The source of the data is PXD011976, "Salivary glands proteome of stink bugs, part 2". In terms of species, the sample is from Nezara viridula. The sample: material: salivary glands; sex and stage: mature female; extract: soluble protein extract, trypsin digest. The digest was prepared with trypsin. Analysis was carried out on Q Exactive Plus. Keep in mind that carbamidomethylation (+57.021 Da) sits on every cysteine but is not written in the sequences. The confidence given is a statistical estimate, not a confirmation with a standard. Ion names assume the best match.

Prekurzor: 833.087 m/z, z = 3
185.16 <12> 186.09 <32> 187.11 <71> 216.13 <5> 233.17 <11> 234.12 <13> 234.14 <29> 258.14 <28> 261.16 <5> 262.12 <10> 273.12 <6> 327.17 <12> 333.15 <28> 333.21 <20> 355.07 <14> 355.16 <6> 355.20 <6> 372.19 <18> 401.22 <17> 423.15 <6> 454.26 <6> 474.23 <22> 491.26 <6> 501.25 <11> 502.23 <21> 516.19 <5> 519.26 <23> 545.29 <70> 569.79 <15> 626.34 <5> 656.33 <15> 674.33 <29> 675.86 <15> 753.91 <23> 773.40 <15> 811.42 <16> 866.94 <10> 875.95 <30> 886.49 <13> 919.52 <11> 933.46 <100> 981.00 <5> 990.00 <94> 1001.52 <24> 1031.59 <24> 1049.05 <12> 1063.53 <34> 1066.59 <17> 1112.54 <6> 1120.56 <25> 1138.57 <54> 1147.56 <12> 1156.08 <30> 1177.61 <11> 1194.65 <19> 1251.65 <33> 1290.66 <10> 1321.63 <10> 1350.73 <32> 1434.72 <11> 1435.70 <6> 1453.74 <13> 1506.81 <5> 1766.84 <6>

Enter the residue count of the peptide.
23 amino acid residues.

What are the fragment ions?
234.14 (y2+ +SK) | 333.21 (y3+ +V) | 545.29 (y5+ +PD) | 674.33 (y6+ +E) | 773.40 (y7+ +V) | 886.49 (y8+ +L) | 1001.52 (y9+ +D) | 1138.57 (y10+ +H) | 569.79 (y10++) | 1251.65 (y11+ +I) | 626.34 (y11++) | 1350.73 (y12+ +V) | 675.86 (y12++) | 1506.81 (y14+ +GV) | 753.91 (y14++) | 811.42 (y15++ +N[Deamidated]) | 875.95 (y16++ +E) | 933.46 (y17++ +D) | 990.00 (y18++ +I) | 1063.53 (y19++ +F) | 1120.56 (y20++ +N) | 1156.08 (y21++ +A) | 187.11 (b2+ +SV) | 258.14 (b3+ +A) | 372.19 (b4+ +N) | 519.26 (b5+ +F) | 216.13 (y2-H2O+) | 656.33 (y6-H2O+) | 866.94 (y16-H2O++) | 981.00 (y18-H2O++) | 1147.56 (y21-NH3++) | 355.16 (b4-NH3+) | 501.25 (b5-H2O+) | 502.23 (b5-NH3+) | 491.26 (a5+) | 186.09 (internal-AN) | 233.17 (internal-FI-CO) | 234.12 (internal-NF-CO) | 261.16 (internal-FI) | 262.12 (internal-NF) | 333.15 (internal-ANF)

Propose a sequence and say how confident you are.
1. SVANFIDEN[Deamidated]GVVIHDLVEPDVSK - almost certain, 99%